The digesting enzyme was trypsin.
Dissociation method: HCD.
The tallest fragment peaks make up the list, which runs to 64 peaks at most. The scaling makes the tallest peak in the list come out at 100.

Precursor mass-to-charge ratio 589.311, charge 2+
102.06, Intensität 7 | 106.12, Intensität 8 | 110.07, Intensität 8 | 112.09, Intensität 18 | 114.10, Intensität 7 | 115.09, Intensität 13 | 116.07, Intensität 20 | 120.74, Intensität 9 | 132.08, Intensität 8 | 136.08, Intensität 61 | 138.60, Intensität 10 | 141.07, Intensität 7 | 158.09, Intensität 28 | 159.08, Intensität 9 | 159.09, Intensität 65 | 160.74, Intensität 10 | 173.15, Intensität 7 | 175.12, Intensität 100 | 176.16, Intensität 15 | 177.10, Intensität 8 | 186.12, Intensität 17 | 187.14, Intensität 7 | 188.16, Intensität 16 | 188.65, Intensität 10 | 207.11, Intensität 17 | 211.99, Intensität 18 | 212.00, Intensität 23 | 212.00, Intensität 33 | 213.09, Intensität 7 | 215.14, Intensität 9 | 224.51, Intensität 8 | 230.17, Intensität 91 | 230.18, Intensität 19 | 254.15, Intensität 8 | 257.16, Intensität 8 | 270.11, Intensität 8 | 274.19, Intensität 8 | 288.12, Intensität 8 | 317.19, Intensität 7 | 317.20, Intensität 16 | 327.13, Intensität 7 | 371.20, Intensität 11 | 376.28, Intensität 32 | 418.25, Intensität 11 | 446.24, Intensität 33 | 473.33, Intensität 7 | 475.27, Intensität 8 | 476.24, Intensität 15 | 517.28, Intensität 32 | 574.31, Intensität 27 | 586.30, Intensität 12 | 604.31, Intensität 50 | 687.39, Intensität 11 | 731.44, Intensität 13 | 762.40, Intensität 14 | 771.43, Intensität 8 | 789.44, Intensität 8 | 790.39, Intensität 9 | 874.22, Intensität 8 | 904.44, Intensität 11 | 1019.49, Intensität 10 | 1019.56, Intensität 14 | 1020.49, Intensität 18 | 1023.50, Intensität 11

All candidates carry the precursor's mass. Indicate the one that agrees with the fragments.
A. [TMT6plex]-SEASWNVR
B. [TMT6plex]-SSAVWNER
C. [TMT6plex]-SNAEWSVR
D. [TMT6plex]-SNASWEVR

Chosen: A ([TMT6plex]-SEASWNVR). The b and y ions that match come to 9 for A, 3 for B, 4 for C and 4 for D.

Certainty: 0.99
Explained peaks: y1 at 175.12, y2 at 274.19, y4 at 574.31, b1 at 317.20, b2 at 446.24, b3 at 517.28, b4 at 604.31, b5 at 790.39, b6 at 904.44, y1-NH3 at 158.09, y2-NH3 at 257.16, y3-NH3 at 371.20, b4-H2O at 586.30, a2 at 418.25, a5 at 762.40, int. EAS-H2O at 270.11, int. EAS at 288.12, immonium E at 102.06, immonium R-NH3 at 112.09, immonium W at 159.09, tag ion at 230.17